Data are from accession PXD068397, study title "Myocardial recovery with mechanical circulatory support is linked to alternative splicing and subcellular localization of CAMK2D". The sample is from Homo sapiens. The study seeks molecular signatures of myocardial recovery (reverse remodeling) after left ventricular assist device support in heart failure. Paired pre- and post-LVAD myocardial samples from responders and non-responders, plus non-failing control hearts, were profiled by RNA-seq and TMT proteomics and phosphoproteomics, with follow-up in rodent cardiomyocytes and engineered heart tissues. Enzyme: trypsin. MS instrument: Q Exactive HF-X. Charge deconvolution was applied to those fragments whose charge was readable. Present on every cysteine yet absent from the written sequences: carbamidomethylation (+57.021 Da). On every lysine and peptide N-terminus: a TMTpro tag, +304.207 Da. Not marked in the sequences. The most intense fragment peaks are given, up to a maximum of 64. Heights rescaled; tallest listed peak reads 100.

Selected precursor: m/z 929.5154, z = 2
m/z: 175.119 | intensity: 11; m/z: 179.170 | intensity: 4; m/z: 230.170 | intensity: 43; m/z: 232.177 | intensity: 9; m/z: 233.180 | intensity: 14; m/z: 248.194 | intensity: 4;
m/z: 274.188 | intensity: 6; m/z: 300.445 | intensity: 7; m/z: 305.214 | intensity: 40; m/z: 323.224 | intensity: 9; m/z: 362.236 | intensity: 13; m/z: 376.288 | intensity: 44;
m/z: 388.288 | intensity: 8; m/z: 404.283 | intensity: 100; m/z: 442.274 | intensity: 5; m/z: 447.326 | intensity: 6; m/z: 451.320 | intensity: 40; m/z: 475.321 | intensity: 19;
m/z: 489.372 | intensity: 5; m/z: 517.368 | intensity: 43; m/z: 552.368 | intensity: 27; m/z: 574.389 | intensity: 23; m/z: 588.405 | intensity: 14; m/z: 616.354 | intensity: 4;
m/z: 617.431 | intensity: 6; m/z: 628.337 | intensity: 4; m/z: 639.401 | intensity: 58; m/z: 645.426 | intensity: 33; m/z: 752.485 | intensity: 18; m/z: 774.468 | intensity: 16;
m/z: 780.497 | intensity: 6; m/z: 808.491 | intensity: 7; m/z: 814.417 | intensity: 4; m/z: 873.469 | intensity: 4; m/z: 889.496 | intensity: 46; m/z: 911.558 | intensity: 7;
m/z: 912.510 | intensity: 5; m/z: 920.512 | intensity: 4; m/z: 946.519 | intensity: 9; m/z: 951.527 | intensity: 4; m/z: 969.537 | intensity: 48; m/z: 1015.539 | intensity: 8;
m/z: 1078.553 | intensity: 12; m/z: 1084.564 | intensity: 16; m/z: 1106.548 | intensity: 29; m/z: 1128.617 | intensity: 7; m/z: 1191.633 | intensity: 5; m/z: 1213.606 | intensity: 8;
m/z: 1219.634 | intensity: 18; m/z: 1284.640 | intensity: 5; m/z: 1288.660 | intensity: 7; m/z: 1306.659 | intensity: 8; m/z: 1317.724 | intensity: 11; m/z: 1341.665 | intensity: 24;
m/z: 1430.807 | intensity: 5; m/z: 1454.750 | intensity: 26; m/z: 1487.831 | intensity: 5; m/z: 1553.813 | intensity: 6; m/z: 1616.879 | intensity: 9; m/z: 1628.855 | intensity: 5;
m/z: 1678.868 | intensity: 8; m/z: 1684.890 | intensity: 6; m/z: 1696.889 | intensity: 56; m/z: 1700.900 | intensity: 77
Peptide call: VLGAEDGCISTK
Estimated confidence: near certain
Modifications: only the fixed ones
Formula: C67[13C]14H138N16[15N]4O26S
Calculated mass: 1857.0163 Da
Share of listed intensity explained: 64%
Cleavages seen: 11 of 11
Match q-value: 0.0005
Precursor neutral mass: 1857.016 Da
Stretches of unproven order: none
Ion assignments: 451.320 is y1, 552.368 is y2, 639.401 is y3, 752.485 is y4, 912.510 is y5, 969.537 is y6, 1084.564 is y7, 1213.606 is y8, 1284.640 is y9, 1341.665 is y10, 1454.750 is y11, 404.283 is b1, 517.368 is b2, 574.389 is b3, 645.426 is b4, 774.468 is b5, 889.496 is b6, 946.519 is b7, 1106.548 is b8, 1219.634 is b9, 1306.659 is b10, 951.527 is y6-H2O, 1288.660 is b10-H2O, 376.288 is a1, 489.372 is a2, 617.431 is a4, 1078.553 is a8, 1191.633 is a9, 920.512 is parent-H2O^2, 305.214 is cleaved tag